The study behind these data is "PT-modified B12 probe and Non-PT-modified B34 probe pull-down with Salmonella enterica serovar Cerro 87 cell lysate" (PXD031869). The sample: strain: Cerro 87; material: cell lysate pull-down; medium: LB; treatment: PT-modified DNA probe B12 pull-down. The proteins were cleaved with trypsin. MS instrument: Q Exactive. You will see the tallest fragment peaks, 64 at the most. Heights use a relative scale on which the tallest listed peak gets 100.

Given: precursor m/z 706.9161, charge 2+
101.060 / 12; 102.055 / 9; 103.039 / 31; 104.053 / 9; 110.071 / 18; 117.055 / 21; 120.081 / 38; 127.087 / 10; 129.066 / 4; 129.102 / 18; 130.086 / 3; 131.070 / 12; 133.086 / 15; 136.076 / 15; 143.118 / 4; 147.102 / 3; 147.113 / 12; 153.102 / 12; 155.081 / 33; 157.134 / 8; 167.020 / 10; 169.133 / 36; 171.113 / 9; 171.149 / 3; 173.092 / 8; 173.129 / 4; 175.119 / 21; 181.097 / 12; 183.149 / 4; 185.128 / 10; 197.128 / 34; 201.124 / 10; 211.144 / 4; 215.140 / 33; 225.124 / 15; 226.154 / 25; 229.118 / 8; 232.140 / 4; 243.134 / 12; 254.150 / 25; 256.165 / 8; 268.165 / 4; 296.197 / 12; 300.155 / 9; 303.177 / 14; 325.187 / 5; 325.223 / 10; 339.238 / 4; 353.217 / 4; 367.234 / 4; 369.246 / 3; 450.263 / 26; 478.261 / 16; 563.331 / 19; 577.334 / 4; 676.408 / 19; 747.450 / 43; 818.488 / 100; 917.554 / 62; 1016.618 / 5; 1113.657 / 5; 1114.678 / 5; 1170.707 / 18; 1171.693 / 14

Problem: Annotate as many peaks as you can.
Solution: y1 +R 175.119; y2 +G 232.140; y3 +A 303.177; y5 +LF 563.331; y6 +L 676.408; y7 +A 747.450; y8 +A 818.488; y9 +V 917.554; y10 +V 1016.618; y12 +GP 1170.707; b2 +EL 243.134; b3 +G 300.155; b2-H2O 225.124; b5-H2O 478.261; b6-H2O 577.334; a1 102.055; a2 215.140; int(GP-CO) 127.087; int(AG) 129.066; int(LG-CO) 143.118; int(GP) 155.081; int(AL-CO) 157.134; int(PV-CO) 169.133; int(LG) 171.113; int(AL) 185.128; int(PV) 197.128; int(GPV) 254.150; int(AAL) 256.165; int(LGP) 268.165; int(PVV) 296.197; int(GPVV) 353.217; int(LGPV) 367.234; int(AALL) 369.246; imm(F) 120.081

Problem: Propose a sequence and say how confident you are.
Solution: ELGPVVAALLFAGR
Confidence: 0.99
Next best: none close

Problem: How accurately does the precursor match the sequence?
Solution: Theory gives m/z 706.9166; the error is then -0.8 ppm.